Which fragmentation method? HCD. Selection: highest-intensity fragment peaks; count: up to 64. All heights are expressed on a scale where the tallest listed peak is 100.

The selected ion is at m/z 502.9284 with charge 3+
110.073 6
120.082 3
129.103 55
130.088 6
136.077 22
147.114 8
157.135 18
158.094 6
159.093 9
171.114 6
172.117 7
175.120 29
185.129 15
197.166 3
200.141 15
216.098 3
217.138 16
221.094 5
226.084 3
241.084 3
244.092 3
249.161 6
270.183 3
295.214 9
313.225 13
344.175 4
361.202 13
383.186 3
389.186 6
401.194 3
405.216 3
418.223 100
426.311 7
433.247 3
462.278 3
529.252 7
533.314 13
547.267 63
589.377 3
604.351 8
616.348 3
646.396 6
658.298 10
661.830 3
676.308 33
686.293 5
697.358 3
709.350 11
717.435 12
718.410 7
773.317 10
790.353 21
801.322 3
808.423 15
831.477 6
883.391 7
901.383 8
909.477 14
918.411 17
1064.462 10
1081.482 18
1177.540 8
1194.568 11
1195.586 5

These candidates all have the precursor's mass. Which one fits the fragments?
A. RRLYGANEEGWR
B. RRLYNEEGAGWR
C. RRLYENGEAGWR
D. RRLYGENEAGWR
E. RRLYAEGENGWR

A. Matched b and y ions per candidate: 9 for A, 6 for B, 7 for C, 6 for D and 6 for E.

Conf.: strong
Fragment matches:
* 136.077 = imm Y
* 158.094 = y1-NH3
* 159.093 = imm W
* 175.120 = y1
* 221.094 = internal YG
* 344.175 = y2-NH3
* 361.202 = y2
* 401.194 = y3-NH3
* 405.216 = internal LYGA
* 418.223 = y3
* 529.252 = y4-H2O
* 547.267 = y4
* 658.298 = y5-H2O
* 676.308 = y5
* 773.317 = y6-NH3
* 790.353 = y6
* 831.477 = b7
* 901.383 = y8-NH3
* 918.411 = y8
* 1064.462 = y9-NH3
* 1081.482 = y9
* 1177.540 = y10-NH3
* 1194.568 = y10